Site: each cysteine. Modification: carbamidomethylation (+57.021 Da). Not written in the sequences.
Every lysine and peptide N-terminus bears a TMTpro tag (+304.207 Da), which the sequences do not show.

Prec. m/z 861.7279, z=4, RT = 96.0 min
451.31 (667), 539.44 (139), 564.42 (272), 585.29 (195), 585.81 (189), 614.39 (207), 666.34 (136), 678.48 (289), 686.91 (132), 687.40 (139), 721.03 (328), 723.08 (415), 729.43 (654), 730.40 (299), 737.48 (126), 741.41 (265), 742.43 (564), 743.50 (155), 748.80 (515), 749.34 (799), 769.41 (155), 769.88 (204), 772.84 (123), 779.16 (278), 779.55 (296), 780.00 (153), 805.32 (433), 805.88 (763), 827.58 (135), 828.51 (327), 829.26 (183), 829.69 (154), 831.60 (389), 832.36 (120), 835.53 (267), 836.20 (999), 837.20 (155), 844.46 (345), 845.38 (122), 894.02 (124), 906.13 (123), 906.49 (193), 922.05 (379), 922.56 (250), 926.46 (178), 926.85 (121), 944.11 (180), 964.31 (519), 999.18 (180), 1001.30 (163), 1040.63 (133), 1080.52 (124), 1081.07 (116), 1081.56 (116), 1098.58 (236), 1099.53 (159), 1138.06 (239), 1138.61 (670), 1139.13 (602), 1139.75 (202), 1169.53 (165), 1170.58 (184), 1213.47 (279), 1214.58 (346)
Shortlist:
#1 KLNIPVVAILDTNCDPDEVDYK, probability 99%
Modifications: only the fixed ones
Elemental formula: C135[13C]21H254N30[15N]6O47S
Mass error: -0.4 ppm
Matched intensity: 22%
Bonds covered: 10 of 21
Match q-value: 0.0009
Source protein: Small ribosomal subunit protein uS2 (rpsB, A0A291QG86)
Position in protein: 179-200
Residues whose order the peaks leave open: L2-I4, P5-I9, D11-C14, P16-E18
Matched peaks:
mz,ion
451.31,y1+
539.44,b4++
614.39,y2+
729.43,y3+
730.40,y3+ isotope
737.48,b1+
779.16,b9++
828.51,y4+
835.53,b10++
1080.52,b14++
1138.61,b15++
1169.53,y7+

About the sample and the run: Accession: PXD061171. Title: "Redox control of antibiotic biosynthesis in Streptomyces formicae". Sample origin: Streptomyces formicae. Recorded for this sample: material: whole-cell biomass; medium: SFM agar; time: 5 days growth. The proteins underwent trypsin digestion. Peptides were fragmented with CID and the spectra were recorded on Orbitrap Eclipse. Fragment m/z values are accurate only to about 0.5.